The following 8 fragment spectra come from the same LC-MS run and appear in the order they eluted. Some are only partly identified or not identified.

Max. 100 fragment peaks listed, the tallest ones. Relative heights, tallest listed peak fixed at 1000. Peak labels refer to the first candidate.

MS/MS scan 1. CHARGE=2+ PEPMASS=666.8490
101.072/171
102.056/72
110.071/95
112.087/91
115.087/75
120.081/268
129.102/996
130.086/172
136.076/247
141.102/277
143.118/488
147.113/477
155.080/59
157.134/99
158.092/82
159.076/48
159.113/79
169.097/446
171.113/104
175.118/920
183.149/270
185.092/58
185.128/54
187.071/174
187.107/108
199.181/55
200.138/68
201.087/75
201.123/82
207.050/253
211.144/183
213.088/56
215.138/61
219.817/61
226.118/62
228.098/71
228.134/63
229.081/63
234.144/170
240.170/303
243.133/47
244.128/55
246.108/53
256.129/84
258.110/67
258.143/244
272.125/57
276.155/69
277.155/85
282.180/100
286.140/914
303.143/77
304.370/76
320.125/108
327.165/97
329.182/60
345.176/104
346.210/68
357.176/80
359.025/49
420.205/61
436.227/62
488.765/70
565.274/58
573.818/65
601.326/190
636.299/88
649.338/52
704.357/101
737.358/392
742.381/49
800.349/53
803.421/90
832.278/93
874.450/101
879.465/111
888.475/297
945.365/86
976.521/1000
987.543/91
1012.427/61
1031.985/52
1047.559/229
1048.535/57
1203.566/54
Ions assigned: {"imm E": 102.056, "imm R-NH3": 112.087, "imm F": 120.081, "y1-NH3": 158.092, "a2": 159.076, "y1": 175.118, "b2": 187.071, "a3": 258.143, "b3": 286.140, "a4": 329.182, "b4": 357.176, "y3": 436.227, "y8^2": 488.765, "y4": 565.274, "y10^2": 573.818, "y6": 737.358, "y7": 879.465, "y8": 976.521, "y9": 1047.559}
Sequence: ADVAPK[Methyl]TAENFR
Confidence: highly likely, 90%
Close rivals: none

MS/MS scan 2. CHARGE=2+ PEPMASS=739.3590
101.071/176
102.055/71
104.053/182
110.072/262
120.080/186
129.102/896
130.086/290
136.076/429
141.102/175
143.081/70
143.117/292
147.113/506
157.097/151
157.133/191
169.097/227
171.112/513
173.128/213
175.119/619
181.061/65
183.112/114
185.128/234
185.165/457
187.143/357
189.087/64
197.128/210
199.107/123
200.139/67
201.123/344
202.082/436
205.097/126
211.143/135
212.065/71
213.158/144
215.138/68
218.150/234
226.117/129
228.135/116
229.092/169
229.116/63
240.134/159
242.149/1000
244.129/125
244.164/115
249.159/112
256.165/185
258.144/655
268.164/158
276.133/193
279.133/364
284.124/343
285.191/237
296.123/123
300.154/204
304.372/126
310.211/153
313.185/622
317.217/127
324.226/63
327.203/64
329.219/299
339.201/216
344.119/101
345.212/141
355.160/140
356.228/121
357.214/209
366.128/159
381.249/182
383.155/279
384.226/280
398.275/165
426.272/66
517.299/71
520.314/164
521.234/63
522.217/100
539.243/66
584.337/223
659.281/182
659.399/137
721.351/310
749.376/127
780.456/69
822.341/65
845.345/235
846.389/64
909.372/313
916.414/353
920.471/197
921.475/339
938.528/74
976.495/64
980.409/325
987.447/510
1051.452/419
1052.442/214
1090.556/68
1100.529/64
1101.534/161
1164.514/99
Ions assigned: {"imm E": 102.055, "imm M": 104.053, "y1-H2O": 129.102, "y1-NH3": 130.086, "y1": 147.113, "y2-H2O": 200.139, "y2-NH3": 201.123, "y2": 218.150, "y3": 317.217, "y5": 517.299, "y7": 749.376, "y12": 1090.556}
Sequence: SAGGGGGGGGLTMAEVAK picked at isotope +1
Confidence: highly likely, 90%
Close rivals: none

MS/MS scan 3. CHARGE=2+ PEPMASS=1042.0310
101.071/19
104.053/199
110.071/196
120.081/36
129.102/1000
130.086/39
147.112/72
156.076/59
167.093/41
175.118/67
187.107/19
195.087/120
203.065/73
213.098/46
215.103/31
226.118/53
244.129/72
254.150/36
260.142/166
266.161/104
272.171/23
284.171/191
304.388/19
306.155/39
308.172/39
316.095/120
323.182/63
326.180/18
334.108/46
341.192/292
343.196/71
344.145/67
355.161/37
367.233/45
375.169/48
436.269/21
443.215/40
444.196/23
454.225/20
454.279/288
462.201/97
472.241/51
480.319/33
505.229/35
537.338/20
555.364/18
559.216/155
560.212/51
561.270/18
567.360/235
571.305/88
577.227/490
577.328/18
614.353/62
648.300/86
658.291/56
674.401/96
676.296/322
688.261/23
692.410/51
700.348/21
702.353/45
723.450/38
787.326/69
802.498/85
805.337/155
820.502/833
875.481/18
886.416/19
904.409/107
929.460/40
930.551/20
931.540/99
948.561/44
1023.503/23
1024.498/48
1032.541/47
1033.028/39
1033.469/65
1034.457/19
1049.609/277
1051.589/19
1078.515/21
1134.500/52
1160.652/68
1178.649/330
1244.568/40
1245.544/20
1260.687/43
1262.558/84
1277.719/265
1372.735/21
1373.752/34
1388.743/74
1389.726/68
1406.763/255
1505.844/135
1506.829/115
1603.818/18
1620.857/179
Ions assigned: {"imm Q": 101.071, "imm M": 104.053, "imm H": 110.071, "y1-H2O": 129.102, "y1-NH3": 130.086, "y1": 147.112, "internal-GH-CO": 167.093, "internal-DV-CO": 187.107, "internal-GH": 195.087, "b2": 203.065, "internal-DV": 215.103, "internal-QP": 226.118, "internal-KD": 244.129, "internal-PGV": 254.150, "internal-MK": 260.142, "y2-H2O": 266.161, "y2": 284.171, "internal-LGH": 308.172, "b3-H2O": 316.095, "y3-H2O": 323.182, "b3": 334.108, "y3": 341.192, "internal-KDV": 343.196, "internal-DVE": 344.145, "internal-PGVI": 367.233, "internal-MKD": 375.169, "y4-H2O": 436.269, "internal-DVEV": 443.215, "y4": 454.279, "b4": 462.201, "internal-KDVE": 472.241, "internal-PGVIL": 480.319, "internal-PGVILG": 537.338, "b5-H2O": 559.216, "y5": 567.360, "b5": 577.227, "a6": 648.300, "b6-H2O": 658.291, "b6": 676.296, "y7": 723.450, "b7-H2O": 787.326, "b7": 805.337, "y8": 820.502, "b8": 904.409, "y9-NH3": 931.540, "y9": 948.561, "y10": 1049.609, "b10": 1134.500, "y11": 1178.649, "y12-NH3": 1260.687, "b11": 1262.558, "y12": 1277.719, "y13-H2O": 1388.743, "y13-NH3": 1389.726, "y13": 1406.763, "y15-NH3": 1603.818, "y15": 1620.857}
Sequence: DSMKDVEVETQPGVILGHK picked at isotope +1
Confidence: almost certain, 99%
Close rivals: none

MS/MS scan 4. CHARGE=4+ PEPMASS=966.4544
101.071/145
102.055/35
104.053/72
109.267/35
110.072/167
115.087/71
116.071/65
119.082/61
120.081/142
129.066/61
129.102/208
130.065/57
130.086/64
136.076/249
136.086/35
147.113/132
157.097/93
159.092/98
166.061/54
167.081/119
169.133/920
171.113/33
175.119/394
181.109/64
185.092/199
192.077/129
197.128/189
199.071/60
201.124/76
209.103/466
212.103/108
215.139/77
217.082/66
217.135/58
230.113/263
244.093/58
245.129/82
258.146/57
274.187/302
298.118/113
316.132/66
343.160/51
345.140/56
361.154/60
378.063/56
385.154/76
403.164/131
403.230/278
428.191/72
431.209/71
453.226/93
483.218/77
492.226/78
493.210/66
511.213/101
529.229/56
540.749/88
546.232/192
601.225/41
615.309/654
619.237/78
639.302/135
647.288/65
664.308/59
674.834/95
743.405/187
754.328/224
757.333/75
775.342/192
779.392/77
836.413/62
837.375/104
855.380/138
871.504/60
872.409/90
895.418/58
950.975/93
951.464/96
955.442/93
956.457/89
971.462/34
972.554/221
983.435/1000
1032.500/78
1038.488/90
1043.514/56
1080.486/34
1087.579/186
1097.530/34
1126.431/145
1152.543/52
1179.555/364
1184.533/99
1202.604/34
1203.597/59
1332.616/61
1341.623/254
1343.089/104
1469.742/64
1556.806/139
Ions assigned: {"imm Q": 101.071, "imm E": 102.055, "imm M": 104.053, "imm H": 110.072, "imm F": 120.081, "imm Y": 136.076, "internal-PS-CO": 157.097, "imm W": 159.092, "internal-PS-H2O": 167.081, "internal-PV-CO": 169.133, "y1": 175.119, "a2": 181.109, "internal-PS": 185.092, "internal-PV": 197.128, "internal-DT-H2O": 199.071, "b2": 209.103, "internal-TQ-H2O": 212.103, "internal-DT": 217.082, "internal-PF-CO": 217.135, "internal-TQ": 230.113, "internal-QD": 244.093, "internal-PF": 245.129, "y2": 274.187, "internal-PSM": 316.132, "internal-DTQ": 345.140, "internal-WDT": 403.164, "y3": 403.230, "b7^2": 428.191, "internal-PFW": 431.209, "b4": 453.226, "b8-H2O^2": 483.218, "b8^2": 492.226, "b9^2": 540.749, "internal-PFWD": 546.232, "y5": 615.309, "internal-PSMSSE": 619.237, "b5": 639.302, "internal-PFWDT": 647.288, "y6": 743.405, "b6": 754.328, "internal-PFWDTQ": 775.342, "y15^2": 836.413, "b7-H2O": 837.375, "b7": 855.380, "y7": 871.504, "y17^2": 950.975, "a8": 955.442, "y8": 972.554, "b8": 983.435, "y18^2": 1032.500, "b9": 1080.486, "y9": 1087.579, "b10": 1179.555, "y10": 1202.604, "y10 iso1": 1203.597, "y24-H2O^2": 1332.616, "y24^2": 1341.623, "y13": 1469.742, "y14": 1556.806}
Sequence: AHPFWDTQPVPSMSSEYTQDSGPIDDTKKPDEVR picked at isotope +2
Confidence: almost certain, 99%
Close rivals: none

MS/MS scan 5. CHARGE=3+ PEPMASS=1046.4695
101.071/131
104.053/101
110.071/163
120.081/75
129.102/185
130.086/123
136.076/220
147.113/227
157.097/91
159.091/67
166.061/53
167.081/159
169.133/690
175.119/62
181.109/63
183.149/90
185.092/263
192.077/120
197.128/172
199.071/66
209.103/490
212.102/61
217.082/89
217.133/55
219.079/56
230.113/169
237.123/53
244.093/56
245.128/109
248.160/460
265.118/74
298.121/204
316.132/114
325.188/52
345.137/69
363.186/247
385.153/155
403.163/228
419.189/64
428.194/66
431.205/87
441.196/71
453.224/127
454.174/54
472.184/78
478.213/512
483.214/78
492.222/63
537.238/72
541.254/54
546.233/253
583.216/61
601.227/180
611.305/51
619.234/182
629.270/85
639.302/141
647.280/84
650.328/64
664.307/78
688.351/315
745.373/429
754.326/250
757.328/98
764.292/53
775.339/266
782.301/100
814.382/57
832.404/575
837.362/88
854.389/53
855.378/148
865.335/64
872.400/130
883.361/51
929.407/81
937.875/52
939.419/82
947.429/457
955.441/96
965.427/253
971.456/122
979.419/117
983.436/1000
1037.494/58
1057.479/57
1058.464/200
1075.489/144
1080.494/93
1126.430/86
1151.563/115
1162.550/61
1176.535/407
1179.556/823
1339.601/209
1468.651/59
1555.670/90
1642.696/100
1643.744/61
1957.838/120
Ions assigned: {"imm Q": 101.071, "imm M": 104.053, "imm H": 110.071, "imm F": 120.081, "y1-H2O": 129.102, "y1-NH3": 130.086, "imm Y": 136.076, "y1": 147.113, "internal-PS-CO": 157.097, "imm W": 159.091, "internal-PS-H2O": 167.081, "internal-PV-CO": 169.133, "a2": 181.109, "internal-PS": 185.092, "internal-PV": 197.128, "internal-DT-H2O": 199.071, "b2": 209.103, "internal-TQ-H2O": 212.102, "internal-DT": 217.082, "internal-PF-CO": 217.133, "internal-SM": 219.079, "internal-TQ": 230.113, "internal-YT-CO": 237.123, "internal-QD": 244.093, "internal-PF": 245.128, "y2": 248.160, "internal-YT": 265.118, "internal-PSM-H2O": 298.121, "internal-PSM": 316.132, "internal-QPV": 325.188, "internal-DTQ": 345.137, "y3": 363.186, "internal-WDT-H2O": 385.153, "internal-WDT": 403.163, "b7-H2O^2": 419.189, "b7^2": 428.194, "internal-PFW": 431.205, "internal-PIDD": 441.196, "b4": 453.224, "y4": 478.213, "b8-H2O^2": 483.214, "b8^2": 492.222, "internal-PFWD": 546.233, "a5": 611.305, "internal-PSMSSE": 619.234, "b5": 639.302, "internal-PFWDT": 647.280, "y6": 688.351, "y7": 745.373, "b6": 754.326, "internal-PFWDTQ": 775.339, "y8": 832.404, "b7-H2O": 837.362, "b7": 855.378, "y9": 947.429, "a8": 955.441, "b8-H2O": 965.427, "y18^2": 979.419, "b8": 983.436, "y10-H2O": 1057.479, "y10-NH3": 1058.464, "y10": 1075.489, "b9": 1080.494, "a10": 1151.563, "y11": 1176.535, "b10": 1179.556, "y12": 1339.601, "y13": 1468.651, "y14": 1555.670, "y15": 1642.696, "y18": 1957.838}
Sequence: AHPFWDTQPVPSMSSEYTQDSGPIDDTK picked at isotope +1
Confidence: almost certain, 99%
Close rivals: none

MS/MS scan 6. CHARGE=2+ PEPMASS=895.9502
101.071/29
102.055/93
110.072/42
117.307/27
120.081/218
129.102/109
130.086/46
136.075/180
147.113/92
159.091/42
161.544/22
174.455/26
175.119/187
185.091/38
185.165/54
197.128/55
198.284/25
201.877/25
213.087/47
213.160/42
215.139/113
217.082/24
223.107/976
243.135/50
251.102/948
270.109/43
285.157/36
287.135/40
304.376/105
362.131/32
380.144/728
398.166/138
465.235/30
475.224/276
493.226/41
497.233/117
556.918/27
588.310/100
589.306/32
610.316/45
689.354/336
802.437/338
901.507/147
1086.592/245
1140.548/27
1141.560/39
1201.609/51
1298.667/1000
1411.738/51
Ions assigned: -
Sequence: no reliable match

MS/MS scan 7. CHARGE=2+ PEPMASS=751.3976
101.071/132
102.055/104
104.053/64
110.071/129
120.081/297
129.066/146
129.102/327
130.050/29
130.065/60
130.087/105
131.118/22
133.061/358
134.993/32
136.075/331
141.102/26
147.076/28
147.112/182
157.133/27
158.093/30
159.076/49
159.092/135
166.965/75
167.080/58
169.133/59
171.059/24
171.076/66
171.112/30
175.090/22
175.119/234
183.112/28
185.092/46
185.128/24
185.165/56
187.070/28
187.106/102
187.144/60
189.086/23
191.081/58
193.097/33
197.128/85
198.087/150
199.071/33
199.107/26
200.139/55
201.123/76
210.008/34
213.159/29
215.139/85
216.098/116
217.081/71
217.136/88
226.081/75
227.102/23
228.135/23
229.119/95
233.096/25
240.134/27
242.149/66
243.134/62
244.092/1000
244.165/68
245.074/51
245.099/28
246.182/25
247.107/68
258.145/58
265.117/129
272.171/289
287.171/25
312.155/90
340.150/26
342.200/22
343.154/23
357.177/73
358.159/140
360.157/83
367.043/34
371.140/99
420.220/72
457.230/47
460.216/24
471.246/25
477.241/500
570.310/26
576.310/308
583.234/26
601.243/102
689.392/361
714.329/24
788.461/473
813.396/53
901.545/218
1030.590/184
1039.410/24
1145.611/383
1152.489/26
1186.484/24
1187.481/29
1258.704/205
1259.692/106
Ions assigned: {"imm Q": 101.071, "imm E": 102.055, "y1-NH3": 158.093, "internal-ST-H2O": 171.076, "y1": 175.119, "internal-IV-CO": 185.165, "internal-ST": 189.086, "internal-ID-CO": 201.123, "internal-IV": 213.159, "internal-EI-CO": 215.139, "a2": 216.098, "b2-H2O": 226.081, "internal-ID": 229.119, "internal-QI": 242.149, "internal-EI": 243.134, "b2": 244.092, "b3-NH3": 340.150, "internal-EIV": 342.200, "b3": 357.177, "internal-IDE": 358.159, "y4": 420.220, "internal-DEIV": 457.230, "y5-NH3": 460.216, "internal-IDEI": 471.246, "y5": 477.241, "y6": 576.310, "b5-H2O": 583.234, "b5": 601.243, "y7": 689.392, "b6": 714.329, "y8": 788.461, "b7": 813.396, "y9": 901.545, "y10": 1030.590, "y11": 1145.611, "y12": 1258.704}
Sequence: N[Deamidated]QIDEIVLVGGSTR
Confidence: more likely than not, 65%
Close rivals: NQ[Deamidated]IDEIVLVGGSTR (less likely, 30%)
These differ only in where the modification sits.

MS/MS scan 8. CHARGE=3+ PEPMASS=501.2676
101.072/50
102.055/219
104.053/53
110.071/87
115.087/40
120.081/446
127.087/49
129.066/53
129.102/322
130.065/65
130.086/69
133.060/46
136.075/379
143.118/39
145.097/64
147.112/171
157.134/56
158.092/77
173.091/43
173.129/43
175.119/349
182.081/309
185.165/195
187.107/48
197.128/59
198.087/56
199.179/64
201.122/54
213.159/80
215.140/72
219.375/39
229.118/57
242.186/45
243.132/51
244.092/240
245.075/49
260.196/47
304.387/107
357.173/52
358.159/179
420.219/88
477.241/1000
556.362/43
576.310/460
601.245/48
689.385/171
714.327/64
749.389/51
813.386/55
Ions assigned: {"imm Q": 101.072, "imm E": 102.055, "y1-NH3": 158.092, "y1": 175.119, "internal-IV-CO": 185.165, "internal-ID-CO": 201.122, "internal-IV": 213.159, "internal-EI-CO": 215.140, "internal-ID": 229.118, "internal-EI": 243.132, "b2": 244.092, "internal-DE": 245.075, "b3": 357.173, "internal-IDE": 358.159, "y4": 420.219, "y5": 477.241, "y6": 576.310, "b5": 601.245, "y7": 689.385, "b6": 714.327, "b7": 813.386}
Sequence: N[Deamidated]QIDEIVLVGGSTR
Confidence: more likely than not, 70%
Close rivals: NQ[Deamidated]IDEIVLVGGSTR (less likely, 30%)
These differ only in where the modification sits.

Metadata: Organism(s): Prorocentrum donghaiense. Experimental condition: material: cells (field phytoplankton); setting: coastal sea, dinoflagellate bloom area; extract: tryptic peptides, high-pH reversed-phase fraction. Proteolysis: trypsin. Run on Q Exactive HF, fragmented with HCD.